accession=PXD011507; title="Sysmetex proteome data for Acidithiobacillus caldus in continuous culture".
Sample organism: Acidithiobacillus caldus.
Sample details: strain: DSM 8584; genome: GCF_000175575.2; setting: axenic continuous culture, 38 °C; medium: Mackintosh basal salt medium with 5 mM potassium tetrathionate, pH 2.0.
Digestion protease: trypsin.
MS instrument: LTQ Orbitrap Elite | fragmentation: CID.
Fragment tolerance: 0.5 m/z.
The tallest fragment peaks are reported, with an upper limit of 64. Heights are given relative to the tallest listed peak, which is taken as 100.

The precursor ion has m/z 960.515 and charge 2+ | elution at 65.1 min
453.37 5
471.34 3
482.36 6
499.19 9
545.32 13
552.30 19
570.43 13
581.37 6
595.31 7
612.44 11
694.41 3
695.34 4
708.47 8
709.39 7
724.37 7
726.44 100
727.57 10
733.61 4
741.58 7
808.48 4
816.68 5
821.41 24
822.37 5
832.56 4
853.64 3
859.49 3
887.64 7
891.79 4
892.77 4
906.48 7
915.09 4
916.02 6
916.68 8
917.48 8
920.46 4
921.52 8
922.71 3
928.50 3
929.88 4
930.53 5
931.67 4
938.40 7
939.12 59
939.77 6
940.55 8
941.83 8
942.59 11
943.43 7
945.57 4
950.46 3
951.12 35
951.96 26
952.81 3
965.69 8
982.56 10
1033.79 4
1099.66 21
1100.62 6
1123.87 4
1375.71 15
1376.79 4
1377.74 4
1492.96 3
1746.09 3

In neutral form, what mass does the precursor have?
The m/z less the proton mass (1.00728), all multiplied by 2, is 1919.015 Da.

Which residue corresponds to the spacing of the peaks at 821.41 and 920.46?
Subtraction gives 99.05, which matches the residue mass of valine (V) (99.07).

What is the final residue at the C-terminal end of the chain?
R, that is, arginine.

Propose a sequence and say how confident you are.
SIARDYDVLINDSVALR (99%)

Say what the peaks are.
545.32 is y5; 821.41 is b7; 822.37 is b7 iso1; 887.64 is y8; 917.48 is y16++; 920.46 is b8; 951.12 is p-H2O++; 982.56 is y9-H2O; 1099.66 is y10; 1100.62 is y10 iso1; 1375.71 is b12; 1376.79 is b12 iso1; 1377.74 is y12

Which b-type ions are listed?
b7, b8 and b12.